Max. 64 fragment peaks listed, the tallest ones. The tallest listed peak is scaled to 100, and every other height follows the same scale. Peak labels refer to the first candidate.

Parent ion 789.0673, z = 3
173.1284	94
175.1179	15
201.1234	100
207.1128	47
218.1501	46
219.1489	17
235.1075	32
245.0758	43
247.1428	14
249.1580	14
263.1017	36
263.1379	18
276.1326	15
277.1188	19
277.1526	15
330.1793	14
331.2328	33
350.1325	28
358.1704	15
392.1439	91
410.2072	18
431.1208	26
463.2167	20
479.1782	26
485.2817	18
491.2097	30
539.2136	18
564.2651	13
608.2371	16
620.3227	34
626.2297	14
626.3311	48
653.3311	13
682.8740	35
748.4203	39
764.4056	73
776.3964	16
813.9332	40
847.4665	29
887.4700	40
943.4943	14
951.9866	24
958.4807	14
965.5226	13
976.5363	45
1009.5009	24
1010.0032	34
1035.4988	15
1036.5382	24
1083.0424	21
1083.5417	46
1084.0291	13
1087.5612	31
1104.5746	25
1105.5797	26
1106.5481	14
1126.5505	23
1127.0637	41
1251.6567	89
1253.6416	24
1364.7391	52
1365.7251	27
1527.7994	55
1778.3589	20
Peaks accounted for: a_2 at 173.1284; b_2 at 201.1234; internal-SF-CO at 207.1128; y_2 at 218.1501; internal-FV-CO at 219.1489; internal-SF at 235.1075; internal-DE at 245.0758; internal-FV at 247.1428; internal-YI-CO at 249.1580; internal-FD at 263.1017; internal-VY at 263.1379; internal-FQ at 276.1326; internal-EF at 277.1188; internal-YI at 277.1526; b_3-H2O at 330.1793; y_3 at 331.2328; internal-SFD at 350.1325; internal-FDE at 392.1439; internal-FVY at 410.2072; b_4 at 463.2167; internal-SFDE at 479.1782; internal-DEFV at 491.2097; internal-FDEF at 539.2136; y_6 at 620.3227; y_11++ at 626.3311; y_12++ at 682.8740; y_7 at 748.4203; y_13++ at 764.4056; y_14++ at 813.9332; y_15++ at 887.4700; y_16++ at 951.9866; y_9 at 976.5363; y_17++ at 1009.5009; y_17++ isotope at 1010.0032; y_18++ at 1083.0424; y_18++ isotope at 1083.5417; y_10-NH3 at 1087.5612; y_10 at 1104.5746; y_10 isotope at 1105.5797; y_19++ at 1126.5505; y_11 at 1251.6567; y_12 at 1364.7391; y_13 at 1527.7994
Potential peptides:
- ISFDEFVYIFQEVKSSDIAK (confidence 0.99)
Mods: none
Calculated monoisotopic mass: 2364.1889 Da
Explained intensity: 80%
Protein: Plastin-3 (PLS3, P13797)
Observed mass: 2364.180 Da
Order not shown by the fragments: E12-V13, S15-D17, A19-K20

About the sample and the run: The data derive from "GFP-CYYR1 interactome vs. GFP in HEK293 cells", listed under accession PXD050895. Sample species: Homo sapiens. Experimental condition: strain: HEK293; material: cell lysate; extract: GFP-Trap affinity pull-down. Peptides were produced with trypsin as the protease. Acquisition details: instrument Q Exactive HF-X, fragmentation HCD.